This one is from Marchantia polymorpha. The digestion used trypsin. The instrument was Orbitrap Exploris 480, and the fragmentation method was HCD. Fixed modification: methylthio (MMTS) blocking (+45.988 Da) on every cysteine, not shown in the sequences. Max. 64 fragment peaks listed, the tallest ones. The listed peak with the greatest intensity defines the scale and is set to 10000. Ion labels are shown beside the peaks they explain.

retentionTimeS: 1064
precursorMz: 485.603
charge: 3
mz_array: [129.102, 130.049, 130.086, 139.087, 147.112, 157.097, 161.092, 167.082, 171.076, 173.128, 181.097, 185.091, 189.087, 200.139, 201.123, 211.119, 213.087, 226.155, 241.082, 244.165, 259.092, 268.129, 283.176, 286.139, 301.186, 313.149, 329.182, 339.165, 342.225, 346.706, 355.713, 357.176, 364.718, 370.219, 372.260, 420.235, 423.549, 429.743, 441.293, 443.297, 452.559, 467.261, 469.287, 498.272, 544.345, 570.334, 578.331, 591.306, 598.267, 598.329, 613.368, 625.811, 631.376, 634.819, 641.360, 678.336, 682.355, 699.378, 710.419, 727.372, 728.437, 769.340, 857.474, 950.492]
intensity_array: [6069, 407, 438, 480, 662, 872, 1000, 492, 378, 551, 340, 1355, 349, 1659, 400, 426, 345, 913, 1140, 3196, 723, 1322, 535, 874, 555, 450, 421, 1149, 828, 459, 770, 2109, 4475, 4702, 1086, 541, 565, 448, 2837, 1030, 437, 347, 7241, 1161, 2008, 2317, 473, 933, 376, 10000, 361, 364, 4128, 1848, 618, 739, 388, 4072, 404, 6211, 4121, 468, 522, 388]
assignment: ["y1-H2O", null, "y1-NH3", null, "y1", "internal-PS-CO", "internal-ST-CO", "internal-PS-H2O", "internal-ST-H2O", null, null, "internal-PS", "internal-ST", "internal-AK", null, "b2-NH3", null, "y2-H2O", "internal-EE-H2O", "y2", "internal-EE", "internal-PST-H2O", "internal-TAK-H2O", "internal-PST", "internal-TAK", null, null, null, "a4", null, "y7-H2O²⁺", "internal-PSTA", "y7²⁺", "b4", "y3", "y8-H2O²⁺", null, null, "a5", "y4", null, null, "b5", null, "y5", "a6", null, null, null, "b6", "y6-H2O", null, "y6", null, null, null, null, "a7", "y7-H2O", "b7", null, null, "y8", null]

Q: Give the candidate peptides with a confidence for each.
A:
- RAAAVEEPSTAKPK, firm